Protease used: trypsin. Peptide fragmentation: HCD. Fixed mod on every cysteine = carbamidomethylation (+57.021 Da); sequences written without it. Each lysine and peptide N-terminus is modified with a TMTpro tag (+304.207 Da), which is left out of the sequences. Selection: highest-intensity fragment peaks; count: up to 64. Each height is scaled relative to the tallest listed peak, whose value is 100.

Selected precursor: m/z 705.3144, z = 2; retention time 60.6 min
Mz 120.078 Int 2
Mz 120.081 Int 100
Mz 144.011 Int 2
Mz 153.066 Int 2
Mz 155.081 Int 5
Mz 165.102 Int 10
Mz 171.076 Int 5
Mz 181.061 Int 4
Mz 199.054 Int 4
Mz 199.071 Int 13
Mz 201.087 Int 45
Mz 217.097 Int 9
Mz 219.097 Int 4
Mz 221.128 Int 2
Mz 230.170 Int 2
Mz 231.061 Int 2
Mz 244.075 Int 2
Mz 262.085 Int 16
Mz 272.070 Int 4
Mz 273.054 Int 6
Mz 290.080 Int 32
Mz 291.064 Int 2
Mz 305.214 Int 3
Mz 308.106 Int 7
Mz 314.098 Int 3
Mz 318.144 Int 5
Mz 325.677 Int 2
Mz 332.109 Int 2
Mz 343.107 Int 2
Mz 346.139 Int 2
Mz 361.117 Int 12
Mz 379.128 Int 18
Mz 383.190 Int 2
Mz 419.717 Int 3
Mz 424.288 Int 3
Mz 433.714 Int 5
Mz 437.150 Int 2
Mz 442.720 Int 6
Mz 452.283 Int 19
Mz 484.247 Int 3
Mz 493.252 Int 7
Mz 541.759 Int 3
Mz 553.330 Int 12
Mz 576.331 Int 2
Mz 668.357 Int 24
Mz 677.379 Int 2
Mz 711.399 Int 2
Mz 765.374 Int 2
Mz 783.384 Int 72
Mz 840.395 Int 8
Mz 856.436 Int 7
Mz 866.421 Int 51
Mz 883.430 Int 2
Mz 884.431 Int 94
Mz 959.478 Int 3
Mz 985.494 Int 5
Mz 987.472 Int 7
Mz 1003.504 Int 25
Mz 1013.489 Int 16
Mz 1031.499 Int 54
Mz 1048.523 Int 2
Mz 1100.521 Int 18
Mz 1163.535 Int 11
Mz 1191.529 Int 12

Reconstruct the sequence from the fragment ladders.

The precursor at m/z 705.3144 with charge 2+ has a neutral mass of 1408.614 Da.

b ladder (N-terminus first), start = proton (1.007):
b1 452.283: +451.276 = F with the terminal +304.21
b2 553.330: +101.047 = T
b3 668.357: +115.027 = D
b4 783.384: +115.027 = D
b5 884.431: +101.047 = T
b6 1031.499: +147.068 = F
b7 1191.529: +160.030 = C(+57.02)
Gap between the last b ion and the whole peptide (MH+, less water): 200.08 = a gap consistent with A + E

Result: FTDDTFC{200.08}, incomplete where a mass is shown.

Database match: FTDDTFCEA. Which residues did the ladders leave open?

Gap 200.08 -> EA (200.080)
Total: 1408.614 Da calculated, 1408.614 Da from the precursor.

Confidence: 99%
Peak labels:
immonium F	120.081
y2-H2O	201.087
y2	219.097
int. DD	231.061
int. CE-CO	262.085
int. CE-H2O	272.070
int. CE	290.080
whole tag	305.214
int. FC	308.106
int. TDD-H2O	314.098
int. TDD	332.109
y3-H2O	361.117
y3	379.128
a1	424.288
int. FCE	437.150
b1	452.283
b2	553.330
b3	668.357
b4-H2O	765.374
b4	783.384
a5	856.436
b5-H2O	866.421
b5	884.431
a6	1003.504
b6-H2O	1013.489
b6	1031.499
a7	1163.535
b7	1191.529